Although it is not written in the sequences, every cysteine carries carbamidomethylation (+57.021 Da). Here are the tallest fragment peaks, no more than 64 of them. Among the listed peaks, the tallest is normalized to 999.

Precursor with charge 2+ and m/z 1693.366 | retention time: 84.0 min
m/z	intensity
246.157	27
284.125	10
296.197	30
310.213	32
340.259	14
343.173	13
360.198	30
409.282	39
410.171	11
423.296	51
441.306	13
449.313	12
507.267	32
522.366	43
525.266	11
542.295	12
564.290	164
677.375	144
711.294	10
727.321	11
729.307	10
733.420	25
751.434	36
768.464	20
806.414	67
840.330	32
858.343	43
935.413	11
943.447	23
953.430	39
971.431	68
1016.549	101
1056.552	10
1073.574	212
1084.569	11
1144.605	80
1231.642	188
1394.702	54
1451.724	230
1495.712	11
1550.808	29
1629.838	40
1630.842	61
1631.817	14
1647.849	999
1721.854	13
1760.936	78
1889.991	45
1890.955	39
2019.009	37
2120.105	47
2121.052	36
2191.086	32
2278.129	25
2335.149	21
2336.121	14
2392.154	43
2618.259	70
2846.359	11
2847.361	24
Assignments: [(246.157, "y(2)+"), (360.198, "y(3)+"), (507.267, "y(4)+"), (564.290, "y(5)+"), (677.375, "y(6)+"), (806.414, "y(7)+"), (1016.549, "y(9)+"), (1073.574, "y(10)+"), (1144.605, "y(11)+"), (1231.642, "y(12)+"), (1394.702, "y(13)+"), (1451.724, "y(14)+"), (1550.808, "y(15)+"), (1647.849, "y(16)+"), (1760.936, "y(17)+"), (1889.991, "y(18)+"), (2019.009, "y(19)+"), (2191.086, "y(21)+"), (2278.129, "y(22)+"), (2335.149, "y(23)+"), (2392.154, "y(24)+"), (2618.259, "y(26)+"), (2846.359, "y(28)+"), (340.259, "b(3)+"), (441.306, "b(4)+"), (768.464, "b(7)+"), (343.173, "y(3)-NH3+"), (1056.552, "y(10)-NH3+"), (1629.838, "y(16)-H2O+"), (423.296, "b(4)-H2O+"), (522.366, "b(5)-H2O+"), (751.434, "b(7)-NH3+"), (1721.854, "b(17)-NH3+"), (284.125, "int PEG"), (310.213, "int IPV"), (1630.842, "y(16)-H2O+ isotope"), (2847.361, "y(28)+ isotope")]
Possible peptides:
#1 LILTVNNPEGGSATEEIPVGYSAGPLEIGFNAR: high
Formula: C150H237N39O50
Calculated monoisotopic mass: 3384.7201 Da
Explained intensity: 85%
Bonds covered: 25 of 32
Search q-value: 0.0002
Stretches of unproven order: P8-E9, A13-T14, P25-L26, A32-R33

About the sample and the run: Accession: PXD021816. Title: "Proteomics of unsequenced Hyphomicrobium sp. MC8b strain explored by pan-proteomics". The sample is from Hyphomicrobium sp. MC8b. Conditions of this sample: strain: MC8b; material: cells; medium: mineral minimal medium; time: exponential phase; genome: PRJEB40967. Peptides were produced with trypsin as the protease. Spectra were acquired on Q Exactive HF.